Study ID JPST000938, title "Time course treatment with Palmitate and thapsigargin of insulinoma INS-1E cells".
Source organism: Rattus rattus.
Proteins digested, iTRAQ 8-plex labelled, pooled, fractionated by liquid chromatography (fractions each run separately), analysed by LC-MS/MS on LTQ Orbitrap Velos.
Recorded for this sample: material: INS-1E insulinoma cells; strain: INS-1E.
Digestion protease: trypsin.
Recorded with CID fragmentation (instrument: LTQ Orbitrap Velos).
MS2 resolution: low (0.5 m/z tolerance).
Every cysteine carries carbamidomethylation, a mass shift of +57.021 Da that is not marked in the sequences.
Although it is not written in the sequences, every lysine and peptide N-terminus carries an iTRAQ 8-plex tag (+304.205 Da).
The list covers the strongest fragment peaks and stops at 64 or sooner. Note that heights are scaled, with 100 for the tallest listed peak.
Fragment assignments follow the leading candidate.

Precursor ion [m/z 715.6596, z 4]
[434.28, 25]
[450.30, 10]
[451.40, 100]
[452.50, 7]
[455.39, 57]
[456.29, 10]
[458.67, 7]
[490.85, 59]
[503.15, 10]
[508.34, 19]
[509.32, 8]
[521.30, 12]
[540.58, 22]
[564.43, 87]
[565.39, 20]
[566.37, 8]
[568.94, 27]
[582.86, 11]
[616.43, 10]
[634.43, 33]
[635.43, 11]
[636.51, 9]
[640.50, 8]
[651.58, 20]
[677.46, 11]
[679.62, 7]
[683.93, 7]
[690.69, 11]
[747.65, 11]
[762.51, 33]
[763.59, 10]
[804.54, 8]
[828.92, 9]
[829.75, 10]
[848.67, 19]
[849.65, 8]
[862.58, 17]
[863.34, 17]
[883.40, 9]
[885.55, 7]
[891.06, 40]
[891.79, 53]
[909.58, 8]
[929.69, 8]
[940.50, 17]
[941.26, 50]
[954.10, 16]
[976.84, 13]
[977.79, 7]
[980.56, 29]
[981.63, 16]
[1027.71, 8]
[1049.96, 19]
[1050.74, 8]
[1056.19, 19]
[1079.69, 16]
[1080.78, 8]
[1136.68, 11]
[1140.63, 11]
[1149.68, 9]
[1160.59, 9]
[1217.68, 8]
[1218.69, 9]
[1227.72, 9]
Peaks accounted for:
| m/z | ion |
|---|---|
| 451.40 | y_1 |
| 564.43 | y_2 |
| 490.85 | b_6^2 |
| 455.39 | b_5^2 |
| 891.06 | y_13^2 |
| 634.43 | b_3 |
| 762.51 | b_4 |
| 980.56 | b_6 |
| 434.28 | b_1 |
| 565.39 | y_2 M+1 |
| 848.67 | y_5 |
| 1049.96 | y_16^2 |
| 862.58 | y_12^2 |
| 940.50 | y_14^2 |
| 1079.69 | b_7 |
| 981.63 | b_6 M+1 |
| 521.30 | b_2 |
| 1136.68 | b_8 |
| 747.65 | b_11^2 |
| 635.43 | b_3 M+1 |
| 677.46 | y_3 |
| 616.43 | b_3-H2O |
| 763.59 | b_4 M+1 |
| 828.92 | b_12^2 |
| 849.65 | y_5 M+1 |
| 909.58 | b_5 |
| 1080.78 | b_7 M+1 |
| 683.93 | y_9^2 |
| 452.50 | y_1 M+1 |
| 885.55 | b_13^2 |
Matches:
#1 ESIQM[Oxidation]AVGPFLYILEGNLLK, probability 0.99
Theoretical neutral mass: 2858.6077 Da
Matched intensity: 61%
Bonds covered: 15 of 19
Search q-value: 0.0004
Protein match: Lysophosphatidic acid phosphatase type 6 (Acp6, F6Q1U6)
Order not shown by the fragments: P9-L11, L14-E15, G16-N17